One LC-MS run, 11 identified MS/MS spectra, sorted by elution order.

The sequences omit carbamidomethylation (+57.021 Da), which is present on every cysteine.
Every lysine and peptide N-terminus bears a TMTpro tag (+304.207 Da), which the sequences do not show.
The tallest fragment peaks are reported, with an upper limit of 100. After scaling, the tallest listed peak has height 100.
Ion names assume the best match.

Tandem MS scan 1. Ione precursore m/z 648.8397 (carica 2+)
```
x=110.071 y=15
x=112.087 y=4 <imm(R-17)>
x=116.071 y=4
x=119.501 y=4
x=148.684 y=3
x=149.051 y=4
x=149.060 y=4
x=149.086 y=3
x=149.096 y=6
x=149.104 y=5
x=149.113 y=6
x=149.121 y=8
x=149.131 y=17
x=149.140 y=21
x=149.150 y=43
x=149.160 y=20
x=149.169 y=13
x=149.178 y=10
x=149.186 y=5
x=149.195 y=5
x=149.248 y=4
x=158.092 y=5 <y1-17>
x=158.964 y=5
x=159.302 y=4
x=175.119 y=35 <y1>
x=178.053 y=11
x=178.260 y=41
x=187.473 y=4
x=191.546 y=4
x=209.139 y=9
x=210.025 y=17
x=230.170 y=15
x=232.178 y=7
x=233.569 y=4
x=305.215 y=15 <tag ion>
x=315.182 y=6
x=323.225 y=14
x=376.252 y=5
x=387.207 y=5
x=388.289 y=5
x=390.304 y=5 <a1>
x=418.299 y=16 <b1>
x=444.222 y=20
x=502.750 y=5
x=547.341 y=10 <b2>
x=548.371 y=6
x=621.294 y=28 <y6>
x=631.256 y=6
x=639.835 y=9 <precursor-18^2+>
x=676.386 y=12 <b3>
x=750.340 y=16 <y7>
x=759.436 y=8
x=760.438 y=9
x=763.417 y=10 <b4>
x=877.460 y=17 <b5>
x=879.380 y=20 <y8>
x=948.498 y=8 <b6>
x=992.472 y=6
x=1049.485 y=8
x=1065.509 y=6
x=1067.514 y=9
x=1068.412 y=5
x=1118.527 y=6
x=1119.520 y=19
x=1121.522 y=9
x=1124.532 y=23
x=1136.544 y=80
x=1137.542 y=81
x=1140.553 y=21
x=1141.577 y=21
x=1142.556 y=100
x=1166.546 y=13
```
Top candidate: LEESNASSR, probability 99%

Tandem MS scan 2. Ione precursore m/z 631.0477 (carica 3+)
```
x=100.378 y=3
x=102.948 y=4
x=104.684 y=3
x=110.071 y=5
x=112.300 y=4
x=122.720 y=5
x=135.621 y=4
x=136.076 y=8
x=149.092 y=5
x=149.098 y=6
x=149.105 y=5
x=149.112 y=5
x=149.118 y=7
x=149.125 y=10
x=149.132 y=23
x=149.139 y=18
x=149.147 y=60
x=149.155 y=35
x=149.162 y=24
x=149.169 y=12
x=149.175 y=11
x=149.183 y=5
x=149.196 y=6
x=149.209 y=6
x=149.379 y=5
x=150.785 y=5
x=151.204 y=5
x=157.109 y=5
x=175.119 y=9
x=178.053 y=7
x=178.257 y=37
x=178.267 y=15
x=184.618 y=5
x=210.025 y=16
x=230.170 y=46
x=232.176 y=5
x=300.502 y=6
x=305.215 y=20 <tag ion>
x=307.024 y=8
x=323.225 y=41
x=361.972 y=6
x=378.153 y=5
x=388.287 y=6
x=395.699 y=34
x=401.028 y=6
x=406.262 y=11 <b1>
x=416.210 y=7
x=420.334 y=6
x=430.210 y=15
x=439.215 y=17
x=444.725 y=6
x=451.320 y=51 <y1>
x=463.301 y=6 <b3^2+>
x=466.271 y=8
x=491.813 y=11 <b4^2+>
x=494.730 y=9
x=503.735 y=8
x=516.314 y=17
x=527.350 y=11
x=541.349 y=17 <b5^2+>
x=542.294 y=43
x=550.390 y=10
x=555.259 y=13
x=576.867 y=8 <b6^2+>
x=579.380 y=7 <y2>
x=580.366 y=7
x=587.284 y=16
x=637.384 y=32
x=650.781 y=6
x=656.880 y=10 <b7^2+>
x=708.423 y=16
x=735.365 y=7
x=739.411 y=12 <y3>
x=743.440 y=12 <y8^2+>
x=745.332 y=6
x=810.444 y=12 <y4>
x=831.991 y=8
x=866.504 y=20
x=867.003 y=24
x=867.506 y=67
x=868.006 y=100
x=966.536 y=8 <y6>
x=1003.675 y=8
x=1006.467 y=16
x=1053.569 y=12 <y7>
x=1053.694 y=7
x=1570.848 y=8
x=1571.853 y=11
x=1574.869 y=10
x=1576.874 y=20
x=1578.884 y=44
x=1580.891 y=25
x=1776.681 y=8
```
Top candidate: TKSGVACQK, probability 90%

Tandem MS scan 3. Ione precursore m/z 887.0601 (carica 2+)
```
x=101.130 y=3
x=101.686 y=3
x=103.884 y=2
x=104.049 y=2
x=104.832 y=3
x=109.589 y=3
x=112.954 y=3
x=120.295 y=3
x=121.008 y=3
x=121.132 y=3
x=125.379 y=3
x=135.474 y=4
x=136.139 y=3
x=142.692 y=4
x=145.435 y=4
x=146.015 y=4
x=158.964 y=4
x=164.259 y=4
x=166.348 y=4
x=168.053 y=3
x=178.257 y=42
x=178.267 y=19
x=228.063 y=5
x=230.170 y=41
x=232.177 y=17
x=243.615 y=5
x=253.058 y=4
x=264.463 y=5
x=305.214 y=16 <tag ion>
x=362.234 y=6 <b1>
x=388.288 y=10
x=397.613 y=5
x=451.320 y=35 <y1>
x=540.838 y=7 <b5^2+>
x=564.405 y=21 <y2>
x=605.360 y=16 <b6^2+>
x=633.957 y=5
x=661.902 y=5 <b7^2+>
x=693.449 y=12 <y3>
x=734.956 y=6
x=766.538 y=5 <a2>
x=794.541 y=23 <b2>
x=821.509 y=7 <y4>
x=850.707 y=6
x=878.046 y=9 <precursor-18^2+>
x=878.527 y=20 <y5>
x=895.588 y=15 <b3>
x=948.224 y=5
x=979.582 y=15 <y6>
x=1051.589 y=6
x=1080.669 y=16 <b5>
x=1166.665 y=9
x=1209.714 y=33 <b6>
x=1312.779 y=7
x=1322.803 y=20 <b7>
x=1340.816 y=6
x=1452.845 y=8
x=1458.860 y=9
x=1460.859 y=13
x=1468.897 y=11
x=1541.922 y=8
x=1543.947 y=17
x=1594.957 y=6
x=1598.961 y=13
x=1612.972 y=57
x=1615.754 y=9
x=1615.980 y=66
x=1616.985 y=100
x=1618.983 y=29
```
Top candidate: GKTGQELK, probability 99%

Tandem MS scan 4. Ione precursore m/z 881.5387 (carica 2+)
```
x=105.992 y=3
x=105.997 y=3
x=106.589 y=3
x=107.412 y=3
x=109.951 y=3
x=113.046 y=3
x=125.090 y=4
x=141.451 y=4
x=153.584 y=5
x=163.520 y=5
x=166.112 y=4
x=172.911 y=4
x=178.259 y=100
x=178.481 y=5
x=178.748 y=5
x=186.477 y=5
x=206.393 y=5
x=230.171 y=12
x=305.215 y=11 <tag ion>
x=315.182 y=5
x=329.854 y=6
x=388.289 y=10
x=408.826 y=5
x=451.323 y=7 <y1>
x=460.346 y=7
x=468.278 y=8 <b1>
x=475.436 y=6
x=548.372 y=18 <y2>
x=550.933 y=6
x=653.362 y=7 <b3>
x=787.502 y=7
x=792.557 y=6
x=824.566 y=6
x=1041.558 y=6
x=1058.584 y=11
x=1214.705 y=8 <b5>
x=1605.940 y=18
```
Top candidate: YNAEKPK, probability 90%

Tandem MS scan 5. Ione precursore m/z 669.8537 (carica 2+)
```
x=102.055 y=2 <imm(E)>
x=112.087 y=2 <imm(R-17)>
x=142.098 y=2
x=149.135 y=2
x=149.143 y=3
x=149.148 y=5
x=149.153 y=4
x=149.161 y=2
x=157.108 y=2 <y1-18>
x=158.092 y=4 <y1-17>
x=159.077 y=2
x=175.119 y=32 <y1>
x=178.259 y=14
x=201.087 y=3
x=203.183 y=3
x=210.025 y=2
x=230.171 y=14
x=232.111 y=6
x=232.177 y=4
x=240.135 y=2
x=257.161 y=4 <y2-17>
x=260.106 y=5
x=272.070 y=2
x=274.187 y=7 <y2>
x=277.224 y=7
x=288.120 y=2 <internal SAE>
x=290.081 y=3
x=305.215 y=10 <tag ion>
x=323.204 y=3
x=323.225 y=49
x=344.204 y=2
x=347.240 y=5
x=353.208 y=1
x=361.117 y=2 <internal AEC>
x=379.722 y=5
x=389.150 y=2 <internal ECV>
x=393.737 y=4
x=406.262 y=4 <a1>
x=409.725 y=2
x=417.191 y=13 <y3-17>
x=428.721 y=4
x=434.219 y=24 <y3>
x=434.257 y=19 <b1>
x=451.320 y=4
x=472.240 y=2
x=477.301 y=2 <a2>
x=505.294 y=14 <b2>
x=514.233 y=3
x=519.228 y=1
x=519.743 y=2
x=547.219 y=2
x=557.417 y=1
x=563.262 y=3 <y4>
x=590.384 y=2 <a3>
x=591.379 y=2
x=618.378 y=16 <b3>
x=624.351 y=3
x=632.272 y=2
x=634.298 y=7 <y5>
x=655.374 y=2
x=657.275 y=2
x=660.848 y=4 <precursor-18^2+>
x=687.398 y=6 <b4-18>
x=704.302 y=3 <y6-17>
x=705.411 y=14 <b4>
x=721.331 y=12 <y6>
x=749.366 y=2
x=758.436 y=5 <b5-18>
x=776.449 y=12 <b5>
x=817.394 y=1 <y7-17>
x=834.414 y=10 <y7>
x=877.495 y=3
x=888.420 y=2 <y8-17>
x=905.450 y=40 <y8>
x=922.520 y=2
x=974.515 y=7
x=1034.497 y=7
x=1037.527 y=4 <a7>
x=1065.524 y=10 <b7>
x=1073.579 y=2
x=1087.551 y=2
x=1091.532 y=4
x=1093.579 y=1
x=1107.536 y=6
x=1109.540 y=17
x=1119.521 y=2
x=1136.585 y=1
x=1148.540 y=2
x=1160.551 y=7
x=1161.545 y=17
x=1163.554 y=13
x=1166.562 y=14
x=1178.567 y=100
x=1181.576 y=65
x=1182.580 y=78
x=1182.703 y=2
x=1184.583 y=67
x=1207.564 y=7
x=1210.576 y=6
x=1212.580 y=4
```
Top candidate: EALSAECVR, probability 99%

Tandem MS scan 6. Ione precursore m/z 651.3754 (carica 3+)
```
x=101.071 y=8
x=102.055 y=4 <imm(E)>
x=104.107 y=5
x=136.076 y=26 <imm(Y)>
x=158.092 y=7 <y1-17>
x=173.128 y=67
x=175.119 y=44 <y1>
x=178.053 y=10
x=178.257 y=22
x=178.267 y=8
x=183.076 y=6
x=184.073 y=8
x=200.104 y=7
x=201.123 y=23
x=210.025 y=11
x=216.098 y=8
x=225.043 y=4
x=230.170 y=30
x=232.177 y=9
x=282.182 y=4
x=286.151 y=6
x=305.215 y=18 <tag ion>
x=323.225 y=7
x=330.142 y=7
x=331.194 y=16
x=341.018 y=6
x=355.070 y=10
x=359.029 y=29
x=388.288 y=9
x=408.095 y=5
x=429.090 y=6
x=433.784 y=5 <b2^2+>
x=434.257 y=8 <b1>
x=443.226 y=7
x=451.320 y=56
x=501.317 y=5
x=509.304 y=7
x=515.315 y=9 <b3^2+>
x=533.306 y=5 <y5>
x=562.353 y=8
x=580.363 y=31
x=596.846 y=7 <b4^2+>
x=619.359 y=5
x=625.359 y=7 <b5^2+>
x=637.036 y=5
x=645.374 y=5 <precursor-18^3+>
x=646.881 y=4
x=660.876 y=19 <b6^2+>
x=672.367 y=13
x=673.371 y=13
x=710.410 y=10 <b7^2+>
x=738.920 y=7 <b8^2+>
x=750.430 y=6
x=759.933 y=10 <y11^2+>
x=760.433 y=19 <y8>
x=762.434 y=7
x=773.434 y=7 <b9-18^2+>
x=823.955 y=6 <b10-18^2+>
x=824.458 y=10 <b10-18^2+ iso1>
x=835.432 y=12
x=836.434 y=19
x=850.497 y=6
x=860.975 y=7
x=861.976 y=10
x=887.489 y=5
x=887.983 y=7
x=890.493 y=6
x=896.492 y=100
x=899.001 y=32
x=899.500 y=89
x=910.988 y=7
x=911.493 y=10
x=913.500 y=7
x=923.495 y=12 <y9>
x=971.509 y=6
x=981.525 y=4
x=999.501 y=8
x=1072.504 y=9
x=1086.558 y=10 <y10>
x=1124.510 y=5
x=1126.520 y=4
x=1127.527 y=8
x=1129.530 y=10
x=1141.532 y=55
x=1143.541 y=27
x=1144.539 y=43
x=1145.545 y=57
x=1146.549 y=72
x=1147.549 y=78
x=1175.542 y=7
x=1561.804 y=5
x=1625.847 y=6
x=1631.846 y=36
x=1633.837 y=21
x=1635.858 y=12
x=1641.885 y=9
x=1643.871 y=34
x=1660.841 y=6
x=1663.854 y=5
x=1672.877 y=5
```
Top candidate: EKYYGAVGSTLR, probability 90%

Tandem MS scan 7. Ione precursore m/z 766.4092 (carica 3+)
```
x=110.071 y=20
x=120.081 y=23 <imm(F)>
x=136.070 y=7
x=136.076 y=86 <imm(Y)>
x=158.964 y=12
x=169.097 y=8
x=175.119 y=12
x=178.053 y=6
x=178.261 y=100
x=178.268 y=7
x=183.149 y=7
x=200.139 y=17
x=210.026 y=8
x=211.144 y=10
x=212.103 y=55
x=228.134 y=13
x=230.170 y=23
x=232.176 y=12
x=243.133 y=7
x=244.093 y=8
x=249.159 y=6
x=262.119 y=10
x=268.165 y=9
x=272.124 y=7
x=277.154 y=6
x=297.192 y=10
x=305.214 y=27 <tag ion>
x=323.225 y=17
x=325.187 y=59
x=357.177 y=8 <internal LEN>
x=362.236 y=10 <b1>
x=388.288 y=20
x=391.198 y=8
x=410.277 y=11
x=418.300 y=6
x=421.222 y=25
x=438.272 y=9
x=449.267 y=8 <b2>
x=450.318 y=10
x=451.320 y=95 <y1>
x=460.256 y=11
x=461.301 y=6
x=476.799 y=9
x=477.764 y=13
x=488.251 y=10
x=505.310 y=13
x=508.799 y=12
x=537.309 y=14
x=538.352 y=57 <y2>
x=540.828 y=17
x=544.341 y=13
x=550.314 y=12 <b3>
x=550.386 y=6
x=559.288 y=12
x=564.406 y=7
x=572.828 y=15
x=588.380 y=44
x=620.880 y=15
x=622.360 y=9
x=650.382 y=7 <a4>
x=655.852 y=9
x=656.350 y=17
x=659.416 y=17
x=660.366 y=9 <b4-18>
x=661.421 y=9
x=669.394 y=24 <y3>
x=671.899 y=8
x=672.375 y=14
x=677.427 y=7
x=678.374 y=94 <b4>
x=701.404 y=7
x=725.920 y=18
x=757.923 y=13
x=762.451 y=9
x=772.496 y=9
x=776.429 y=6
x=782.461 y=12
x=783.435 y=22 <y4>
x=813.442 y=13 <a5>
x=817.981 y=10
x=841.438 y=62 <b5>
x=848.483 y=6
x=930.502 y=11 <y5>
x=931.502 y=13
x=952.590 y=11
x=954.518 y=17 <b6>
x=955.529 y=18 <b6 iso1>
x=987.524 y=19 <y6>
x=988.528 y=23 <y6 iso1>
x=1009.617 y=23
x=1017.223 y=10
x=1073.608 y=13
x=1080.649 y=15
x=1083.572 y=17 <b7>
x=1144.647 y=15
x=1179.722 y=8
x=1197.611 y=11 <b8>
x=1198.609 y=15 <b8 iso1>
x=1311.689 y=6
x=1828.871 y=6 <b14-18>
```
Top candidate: GSTQYLENLGFNMSK, probability 99%

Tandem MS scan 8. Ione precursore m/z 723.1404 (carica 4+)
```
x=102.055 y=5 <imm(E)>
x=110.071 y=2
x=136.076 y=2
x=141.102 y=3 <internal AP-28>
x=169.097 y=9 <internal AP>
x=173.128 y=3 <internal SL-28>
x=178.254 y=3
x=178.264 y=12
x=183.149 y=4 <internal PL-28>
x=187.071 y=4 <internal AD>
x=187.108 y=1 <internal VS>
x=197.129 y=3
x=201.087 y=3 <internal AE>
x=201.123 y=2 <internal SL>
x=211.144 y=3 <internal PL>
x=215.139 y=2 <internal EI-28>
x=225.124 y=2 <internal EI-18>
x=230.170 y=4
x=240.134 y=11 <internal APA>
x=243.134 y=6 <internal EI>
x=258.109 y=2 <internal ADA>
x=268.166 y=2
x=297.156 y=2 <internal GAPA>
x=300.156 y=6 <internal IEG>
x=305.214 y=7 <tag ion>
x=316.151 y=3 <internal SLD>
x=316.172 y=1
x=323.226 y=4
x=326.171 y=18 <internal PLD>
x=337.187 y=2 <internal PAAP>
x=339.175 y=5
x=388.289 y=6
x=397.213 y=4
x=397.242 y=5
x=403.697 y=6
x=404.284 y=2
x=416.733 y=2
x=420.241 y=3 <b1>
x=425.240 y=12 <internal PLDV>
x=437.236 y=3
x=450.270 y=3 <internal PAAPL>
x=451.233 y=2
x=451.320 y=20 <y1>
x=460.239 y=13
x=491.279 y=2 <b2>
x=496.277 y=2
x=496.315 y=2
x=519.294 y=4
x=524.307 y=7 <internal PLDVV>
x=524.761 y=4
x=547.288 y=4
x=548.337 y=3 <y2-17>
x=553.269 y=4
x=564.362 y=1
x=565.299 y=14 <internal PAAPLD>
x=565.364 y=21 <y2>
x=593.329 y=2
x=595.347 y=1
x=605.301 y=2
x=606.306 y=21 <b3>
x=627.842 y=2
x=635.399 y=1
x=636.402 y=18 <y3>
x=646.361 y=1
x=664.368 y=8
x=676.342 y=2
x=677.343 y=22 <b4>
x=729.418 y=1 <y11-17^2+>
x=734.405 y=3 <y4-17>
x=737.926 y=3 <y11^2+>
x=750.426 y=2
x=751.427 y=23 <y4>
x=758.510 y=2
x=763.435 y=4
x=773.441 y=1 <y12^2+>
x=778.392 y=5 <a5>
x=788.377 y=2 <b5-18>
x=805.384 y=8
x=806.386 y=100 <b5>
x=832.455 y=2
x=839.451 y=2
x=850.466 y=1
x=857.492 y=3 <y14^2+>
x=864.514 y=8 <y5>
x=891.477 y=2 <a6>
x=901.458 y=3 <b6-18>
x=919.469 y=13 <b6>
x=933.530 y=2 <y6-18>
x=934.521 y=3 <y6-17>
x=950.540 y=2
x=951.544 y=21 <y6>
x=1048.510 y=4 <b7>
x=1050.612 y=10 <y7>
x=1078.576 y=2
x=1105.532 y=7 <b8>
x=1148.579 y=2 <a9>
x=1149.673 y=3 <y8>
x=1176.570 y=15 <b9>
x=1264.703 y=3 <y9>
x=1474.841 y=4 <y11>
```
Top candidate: DADAEIEGAPAAPLDVVSLDANK, probability 99%

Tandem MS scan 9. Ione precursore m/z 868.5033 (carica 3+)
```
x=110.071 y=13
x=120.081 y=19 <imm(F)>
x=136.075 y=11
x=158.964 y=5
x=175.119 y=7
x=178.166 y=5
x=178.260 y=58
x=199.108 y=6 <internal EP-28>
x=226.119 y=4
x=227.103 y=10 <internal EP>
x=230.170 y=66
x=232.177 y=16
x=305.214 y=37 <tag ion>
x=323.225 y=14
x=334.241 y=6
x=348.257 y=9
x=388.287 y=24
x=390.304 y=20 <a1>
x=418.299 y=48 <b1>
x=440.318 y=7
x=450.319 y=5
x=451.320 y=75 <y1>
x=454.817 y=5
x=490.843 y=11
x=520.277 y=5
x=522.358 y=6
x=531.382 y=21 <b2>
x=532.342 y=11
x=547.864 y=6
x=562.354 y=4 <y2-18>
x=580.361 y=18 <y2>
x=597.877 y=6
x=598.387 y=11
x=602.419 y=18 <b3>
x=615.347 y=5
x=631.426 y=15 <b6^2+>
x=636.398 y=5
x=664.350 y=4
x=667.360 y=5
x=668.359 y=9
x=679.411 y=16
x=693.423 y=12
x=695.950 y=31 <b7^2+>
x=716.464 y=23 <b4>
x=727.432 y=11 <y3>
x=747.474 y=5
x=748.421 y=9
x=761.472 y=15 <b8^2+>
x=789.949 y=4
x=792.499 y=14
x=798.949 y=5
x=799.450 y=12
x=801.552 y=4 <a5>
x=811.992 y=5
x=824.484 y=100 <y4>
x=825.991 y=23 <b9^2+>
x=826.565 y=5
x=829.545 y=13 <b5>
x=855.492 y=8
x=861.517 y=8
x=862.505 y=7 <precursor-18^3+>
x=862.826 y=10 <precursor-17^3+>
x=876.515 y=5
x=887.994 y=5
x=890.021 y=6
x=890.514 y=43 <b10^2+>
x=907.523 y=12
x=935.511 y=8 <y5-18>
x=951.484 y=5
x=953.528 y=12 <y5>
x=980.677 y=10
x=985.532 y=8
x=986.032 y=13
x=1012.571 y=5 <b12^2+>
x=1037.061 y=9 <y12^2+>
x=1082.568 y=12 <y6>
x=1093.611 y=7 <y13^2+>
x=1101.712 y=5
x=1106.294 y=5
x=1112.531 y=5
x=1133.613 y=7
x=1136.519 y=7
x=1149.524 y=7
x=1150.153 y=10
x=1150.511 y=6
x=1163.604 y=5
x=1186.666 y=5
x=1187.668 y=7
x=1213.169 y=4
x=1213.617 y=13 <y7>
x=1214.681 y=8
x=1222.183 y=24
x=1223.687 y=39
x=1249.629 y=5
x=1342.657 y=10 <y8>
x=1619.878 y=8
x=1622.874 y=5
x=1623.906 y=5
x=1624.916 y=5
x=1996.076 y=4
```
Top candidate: LLANLKEMEEPFEK, probability 99%

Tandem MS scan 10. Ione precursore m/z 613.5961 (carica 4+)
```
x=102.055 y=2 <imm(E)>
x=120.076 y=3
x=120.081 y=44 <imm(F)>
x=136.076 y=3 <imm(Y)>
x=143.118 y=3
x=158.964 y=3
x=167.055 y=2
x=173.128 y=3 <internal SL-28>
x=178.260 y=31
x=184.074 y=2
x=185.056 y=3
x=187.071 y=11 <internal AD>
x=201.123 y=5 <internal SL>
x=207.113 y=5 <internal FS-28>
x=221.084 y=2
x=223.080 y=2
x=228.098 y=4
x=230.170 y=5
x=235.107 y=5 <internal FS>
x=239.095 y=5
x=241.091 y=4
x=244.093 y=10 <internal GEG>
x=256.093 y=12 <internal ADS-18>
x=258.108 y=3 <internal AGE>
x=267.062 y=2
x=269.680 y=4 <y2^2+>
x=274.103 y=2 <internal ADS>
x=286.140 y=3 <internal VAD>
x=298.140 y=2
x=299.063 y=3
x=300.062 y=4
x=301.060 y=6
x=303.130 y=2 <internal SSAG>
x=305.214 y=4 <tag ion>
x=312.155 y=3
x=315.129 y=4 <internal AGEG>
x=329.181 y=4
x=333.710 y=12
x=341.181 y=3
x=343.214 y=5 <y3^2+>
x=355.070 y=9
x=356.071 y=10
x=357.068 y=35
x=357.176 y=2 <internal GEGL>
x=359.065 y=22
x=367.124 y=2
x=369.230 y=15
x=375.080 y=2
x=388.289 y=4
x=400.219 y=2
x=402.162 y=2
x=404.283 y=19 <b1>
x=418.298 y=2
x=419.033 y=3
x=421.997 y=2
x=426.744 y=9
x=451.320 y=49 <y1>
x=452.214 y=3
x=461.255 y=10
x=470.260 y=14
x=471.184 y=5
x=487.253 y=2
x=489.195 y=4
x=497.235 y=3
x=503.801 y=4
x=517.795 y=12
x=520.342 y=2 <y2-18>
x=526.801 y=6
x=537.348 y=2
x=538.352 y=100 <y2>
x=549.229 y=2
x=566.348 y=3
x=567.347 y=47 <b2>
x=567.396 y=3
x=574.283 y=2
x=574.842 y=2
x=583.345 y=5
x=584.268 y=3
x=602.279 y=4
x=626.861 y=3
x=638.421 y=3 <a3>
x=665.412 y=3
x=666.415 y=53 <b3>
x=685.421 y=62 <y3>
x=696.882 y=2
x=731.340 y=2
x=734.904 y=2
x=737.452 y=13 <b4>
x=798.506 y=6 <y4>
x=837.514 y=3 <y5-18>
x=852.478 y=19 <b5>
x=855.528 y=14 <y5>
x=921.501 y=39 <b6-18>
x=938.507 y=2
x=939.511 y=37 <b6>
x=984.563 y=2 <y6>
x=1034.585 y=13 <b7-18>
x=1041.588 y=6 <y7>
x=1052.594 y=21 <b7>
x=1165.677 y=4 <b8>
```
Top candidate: VYVADSLISSAGEGLFSK, probability 99%

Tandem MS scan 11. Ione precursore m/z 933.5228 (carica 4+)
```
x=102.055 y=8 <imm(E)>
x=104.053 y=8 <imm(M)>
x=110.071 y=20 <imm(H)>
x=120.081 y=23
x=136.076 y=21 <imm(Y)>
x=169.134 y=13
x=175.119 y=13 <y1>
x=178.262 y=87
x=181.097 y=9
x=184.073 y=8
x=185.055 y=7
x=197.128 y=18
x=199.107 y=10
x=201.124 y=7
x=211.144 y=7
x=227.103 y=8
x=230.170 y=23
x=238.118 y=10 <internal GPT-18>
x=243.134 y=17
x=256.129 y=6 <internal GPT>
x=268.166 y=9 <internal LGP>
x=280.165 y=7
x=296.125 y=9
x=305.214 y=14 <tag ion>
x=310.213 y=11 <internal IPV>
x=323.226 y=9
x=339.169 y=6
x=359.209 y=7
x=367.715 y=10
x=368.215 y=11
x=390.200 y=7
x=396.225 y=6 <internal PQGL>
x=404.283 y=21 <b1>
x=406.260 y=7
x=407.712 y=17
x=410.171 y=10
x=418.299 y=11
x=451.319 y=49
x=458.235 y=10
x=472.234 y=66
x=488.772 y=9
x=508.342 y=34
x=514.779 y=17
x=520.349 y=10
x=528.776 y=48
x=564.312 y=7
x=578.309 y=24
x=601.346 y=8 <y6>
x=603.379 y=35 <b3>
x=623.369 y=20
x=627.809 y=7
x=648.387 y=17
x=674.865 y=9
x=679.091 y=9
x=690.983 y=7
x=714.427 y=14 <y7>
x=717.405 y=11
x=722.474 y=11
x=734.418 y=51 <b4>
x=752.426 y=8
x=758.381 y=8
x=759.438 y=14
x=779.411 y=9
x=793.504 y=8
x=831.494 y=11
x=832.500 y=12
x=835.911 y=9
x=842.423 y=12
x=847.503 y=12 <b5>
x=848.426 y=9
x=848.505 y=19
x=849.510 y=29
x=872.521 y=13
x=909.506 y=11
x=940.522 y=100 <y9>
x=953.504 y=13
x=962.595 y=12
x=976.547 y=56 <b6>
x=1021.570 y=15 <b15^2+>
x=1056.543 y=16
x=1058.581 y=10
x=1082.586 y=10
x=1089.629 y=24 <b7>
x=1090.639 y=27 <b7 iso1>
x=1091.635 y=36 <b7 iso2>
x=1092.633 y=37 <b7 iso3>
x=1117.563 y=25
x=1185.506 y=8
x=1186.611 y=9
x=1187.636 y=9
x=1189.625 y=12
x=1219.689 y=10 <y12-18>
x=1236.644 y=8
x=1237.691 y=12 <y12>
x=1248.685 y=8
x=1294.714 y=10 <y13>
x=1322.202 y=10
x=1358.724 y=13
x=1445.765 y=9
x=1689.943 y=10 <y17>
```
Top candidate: VAQMLEIPVLLTEHYPQGLGPTVPELGAQGLR, probability 90%

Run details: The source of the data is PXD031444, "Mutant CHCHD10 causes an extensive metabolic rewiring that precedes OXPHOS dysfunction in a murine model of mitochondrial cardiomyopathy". The sample originates from Mus musculus. Sample details: material: heart. Proteins were subjected to digestion with trypsin. MS2 spectra: HCD, acquired on Orbitrap Fusion Lumos.